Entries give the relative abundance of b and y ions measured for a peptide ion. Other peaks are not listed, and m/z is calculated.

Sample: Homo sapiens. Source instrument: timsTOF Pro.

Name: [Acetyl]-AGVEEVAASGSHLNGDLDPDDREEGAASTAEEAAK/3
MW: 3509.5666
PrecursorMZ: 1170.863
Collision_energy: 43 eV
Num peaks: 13
399.187 59 b4
528.230 65 b5
618.309 69 y6
627.298 78 b6
698.336 63 b7
710.339 82 y14^2
767.853 100 y15^2
769.373 35 b8
806.389 70 y8
873.892 59 y17^2
931.406 78 y18^2
987.948 41 y19^2
1482.658 50 b30^2

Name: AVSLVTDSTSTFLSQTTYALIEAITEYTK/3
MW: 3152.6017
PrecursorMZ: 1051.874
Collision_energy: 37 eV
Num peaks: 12
470.297 50 b5
534.285 91 y9^2
540.266 43 y4
571.345 82 b6
641.314 29 y5
754.398 81 y6
825.435 92 y7
874.452 40 b9
954.478 45 y8
973.012 100 y17^2
1067.562 55 y9
1180.646 58 y10

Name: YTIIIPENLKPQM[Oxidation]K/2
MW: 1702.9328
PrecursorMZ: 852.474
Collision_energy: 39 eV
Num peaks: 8
378.202 66 b3
491.286 100 b4
519.260 18 y4
604.370 51 b5
647.354 37 y5
701.423 41 b6
1100.577 11 y9
1213.661 38 y10

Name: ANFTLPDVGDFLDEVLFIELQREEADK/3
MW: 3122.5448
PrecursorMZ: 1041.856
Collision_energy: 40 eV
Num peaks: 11
333.156 55 b3
434.203 80 b4
547.287 100 b5
858.436 54 b8
917.465 28 y15^2
988.506 78 y8
1117.548 44 y9
1133.566 44 y19^2
1183.100 77 y20^2
1289.140 65 y22^2
1290.636 66 b12

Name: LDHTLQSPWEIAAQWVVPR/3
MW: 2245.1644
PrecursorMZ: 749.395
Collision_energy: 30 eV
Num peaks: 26
272.172 60 y2
371.240 76 y3
398.203 100 b7^2
446.730 94 b8^2
470.309 70 y4
520.306 70 y9^2
580.309 34 b5
604.291 98 b10^2
656.388 49 y5
660.833 76 b11^2
696.351 46 b12^2
708.367 38 b6
726.393 86 y12^2
731.870 95 b13^2
769.909 67 y13^2
784.446 33 y6
795.400 72 b7
795.899 81 b14^2
855.484 41 y7
888.939 81 b15^2
926.521 44 y8
938.473 50 b16^2
1039.605 19 y9
1078.532 22 b9
1168.647 26 y10
1207.574 37 b10

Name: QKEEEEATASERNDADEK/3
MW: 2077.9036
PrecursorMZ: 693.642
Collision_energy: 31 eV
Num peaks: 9
276.155 67 y2
462.219 88 y4
532.236 96 y9^2
567.755 69 y10^2
718.318 41 y13^2
782.840 53 y14^2
847.361 68 y15^2
911.882 86 y16^2
966.906 100 b17^2

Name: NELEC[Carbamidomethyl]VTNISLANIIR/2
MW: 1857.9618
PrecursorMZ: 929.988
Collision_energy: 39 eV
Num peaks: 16
288.203 100 y2
357.177 88 b3
486.219 59 b4
515.330 53 y4
586.367 63 y5
646.250 82 b5
699.451 61 y6
745.319 50 b6
786.483 99 y7
846.366 73 b7
899.567 43 y8
960.409 88 b8
1013.610 84 y9
1073.493 41 b9
1114.658 42 y10
1344.646 53 b12

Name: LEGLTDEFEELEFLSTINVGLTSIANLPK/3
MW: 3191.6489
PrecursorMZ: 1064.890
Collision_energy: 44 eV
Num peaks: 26
244.166 54 y2
300.155 38 b3
413.239 30 b4
471.293 46 y4
514.287 40 b5
542.330 26 y5
613.859 100 y12^2
629.314 38 b6
655.414 57 y6
670.401 41 y13^2
742.446 45 y7
758.357 41 b7
764.441 19 y15^2
843.493 38 y8
905.425 15 b8
956.578 27 y9
959.038 27 y18^2
1013.599 17 y10
1015.580 35 y19^2
1034.468 43 b9
1112.667 51 y11
1163.510 9 b10
1226.710 31 y12
1339.794 4 y13
1405.637 16 b12
1552.705 34 b13

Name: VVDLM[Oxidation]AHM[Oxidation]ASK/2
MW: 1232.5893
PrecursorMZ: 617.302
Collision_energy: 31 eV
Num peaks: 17
234.145 18 y2
305.182 3 y3
314.171 58 b3
427.255 20 b4
452.217 43 y4
574.291 26 b5
589.276 57 y5
645.328 21 b6
660.313 46 y6
782.387 61 b7
807.349 100 y7
920.433 47 y8
929.422 30 b8
1000.459 8 b9
1035.460 74 y9
1087.491 18 b10
1134.528 4 y10